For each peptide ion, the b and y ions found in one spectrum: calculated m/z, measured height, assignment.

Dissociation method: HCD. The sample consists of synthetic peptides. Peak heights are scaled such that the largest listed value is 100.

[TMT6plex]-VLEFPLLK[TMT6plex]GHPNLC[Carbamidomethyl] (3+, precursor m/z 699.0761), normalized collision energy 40
179.048 34 y1
292.133 27 y2
329.239 42 b1
406.175 8 y3
442.323 30 b2
503.228 25 y4
571.365 100 b3
699.960 51 b8^2
718.434 95 b4
728.471 72 b9^2
797.000 30 b10^2
815.486 10 b5
902.548 4 b12^2
928.570 27 b6
1041.655 11 b7
1054.567 5 y7
1167.651 3 y8
1377.787 3 y10

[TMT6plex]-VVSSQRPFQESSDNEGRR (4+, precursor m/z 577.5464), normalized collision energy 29
194.624 20 y3^2
316.167 100 y5^2
443.769 40 b6^2
460.713 20 y8^2
694.380 20 b10^2
711.324 60 y12^2
838.926 80 b13^2

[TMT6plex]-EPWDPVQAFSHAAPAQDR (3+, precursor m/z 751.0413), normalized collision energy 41
175.119 26 y1
290.146 3 y2
359.213 47 b1
418.204 2 y3
433.217 3 y8^2
456.266 7 b2
489.242 3 y4
586.294 29 y5
642.345 10 b3
657.331 23 y6
728.369 30 y7
757.372 100 b4
854.425 5 b5
865.427 10 y8
952.460 11 y9
953.493 14 b6
1081.552 4 b7
1099.528 5 y10
1152.589 2 b8
1170.565 4 y11
1298.624 3 y12

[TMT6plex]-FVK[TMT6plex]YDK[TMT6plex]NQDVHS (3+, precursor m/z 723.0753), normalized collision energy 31
243.109 34 y2
342.177 19 y3
377.239 5 b1
417.286 2 b3^2
457.204 2 y4
476.307 2 b2
528.785 4 y7^2
556.331 46 b5^2
734.960 4 b6^2
791.982 4 b7^2
846.459 5 y10^2
856.011 8 b8^2
895.994 4 y11^2
913.524 100 b9^2
963.059 39 b10^2
1056.564 8 y7
1111.655 6 b5

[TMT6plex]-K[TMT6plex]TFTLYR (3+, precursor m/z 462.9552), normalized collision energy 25
175.119 78 y1
294.218 26 b1^2
338.182 3 y2
344.742 13 b2^2
418.276 20 b3^2
451.266 3 y3
468.800 41 b4^2
525.342 100 b5^2
552.314 10 y4
606.873 74 b6^2
699.382 7 y5
800.430 14 y6
936.592 1 b4
1049.676 2 b5

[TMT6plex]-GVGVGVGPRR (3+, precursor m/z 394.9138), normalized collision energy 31
175.119 28 y1
214.640 3 y3^2
243.151 10 y4^2
287.192 6 b1
292.685 4 y5^2
321.196 8 y6^2
370.730 4 y7^2
386.260 12 b2
399.241 9 y8^2
428.273 6 y3
443.282 95 b3
448.775 6 y9^2
485.294 19 y4
504.811 14 b9^2
542.350 27 b4
584.363 4 y5
599.371 100 b5
641.384 14 y6
698.440 7 b6
740.453 2 y7
755.461 5 b7
797.474 8 y8

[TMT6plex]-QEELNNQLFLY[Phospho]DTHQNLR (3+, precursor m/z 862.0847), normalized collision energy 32
120.081 35 immonium F
175.119 28 y1
288.203 15 y2
334.185 16 y5^2
358.229 19 b1
384.709 16 y6^2
402.246 32 y3
442.223 12 y7^2
487.271 31 b2
530.305 49 y4
563.737 38 y8^2
616.314 100 b3
620.280 57 y9^2
667.363 35 y5
693.814 91 y10^2
729.398 94 b4
750.356 19 y11^2
768.411 51 y6
843.441 85 b5
871.406 1 y13^2
883.438 53 y7
957.484 50 b6
1085.542 74 b7
1092.004 3 b15^2
1126.468 72 y8
1198.627 38 b8
1205.568 3 b17^2
1239.552 68 y9
1345.695 12 b9
1386.620 84 y10
1458.779 3 b10
1499.704 21 y11

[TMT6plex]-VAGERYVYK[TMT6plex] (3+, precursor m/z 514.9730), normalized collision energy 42
270.173 1 y2^2
329.239 36 b1
371.724 30 b5^2
376.276 67 y1
400.276 28 b2
453.256 7 b6^2
457.297 32 b3
479.290 16 y5^2
502.790 6 b7^2
539.339 100 y2
572.322 5 y7^2
584.322 7 b8^2
586.340 33 b4
607.840 24 y8^2
638.407 35 y3
801.471 24 y4

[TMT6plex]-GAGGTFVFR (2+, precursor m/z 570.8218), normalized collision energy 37
175.119 78 y1
287.192 10 b1
322.187 8 y2
358.229 9 b2
415.250 5 b3
421.256 4 y3
472.272 9 b4
568.324 5 y4
573.319 69 b5
669.372 3 y5
720.388 100 b6
726.393 4 y6
783.415 13 y7
819.456 46 b7
854.452 10 y8

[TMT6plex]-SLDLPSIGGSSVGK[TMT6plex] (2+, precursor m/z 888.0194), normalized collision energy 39
317.202 14 b1
376.276 10 y1
430.286 8 b2
433.297 21 y2
532.366 6 y3
545.313 100 b3
559.324 1 y10^2
619.398 7 y4
658.397 24 b4
706.430 4 y5
755.450 3 b5
763.451 5 y6
820.473 18 y7
842.482 6 b6
933.557 5 y8
955.566 3 b7
1012.588 1 b8
1020.589 4 y9
1069.609 1 b9
1117.641 24 y10
1230.725 8 y11
1243.673 1 b11
1345.752 2 y12
1458.837 1 y13

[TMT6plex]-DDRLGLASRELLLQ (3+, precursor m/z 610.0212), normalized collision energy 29
147.076 67 y1
260.160 33 y2
308.666 24 b3^2
345.197 62 b1
365.208 8 b4^2
393.719 6 b5^2
460.224 20 b2
529.296 5 b8^2
671.867 8 b10^2
684.920 45 y12^2
742.433 100 y13^2
784.952 28 b12^2
841.494 34 b13^2

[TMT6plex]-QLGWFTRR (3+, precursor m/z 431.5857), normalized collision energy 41
120.081 59 immonium F
175.119 65 y1
290.172 3 y4^2
358.229 100 b1
383.211 4 y5^2
411.722 5 y6^2
432.268 7 y3
468.264 4 y7^2
471.313 36 b2
528.334 65 b3
579.336 6 y4
714.414 9 b4
935.521 3 y7

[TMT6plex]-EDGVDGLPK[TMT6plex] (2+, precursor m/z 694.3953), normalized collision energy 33
359.213 19 b1
376.276 5 y1
473.328 100 y2
474.240 54 b2
531.261 7 b3
586.413 4 y3
630.330 10 b4
643.434 67 y4
745.357 64 b5
758.461 11 y5
802.378 13 b6
857.529 1 y6
914.551 17 y7
915.462 24 b7
1012.515 1 b8
1029.578 5 y8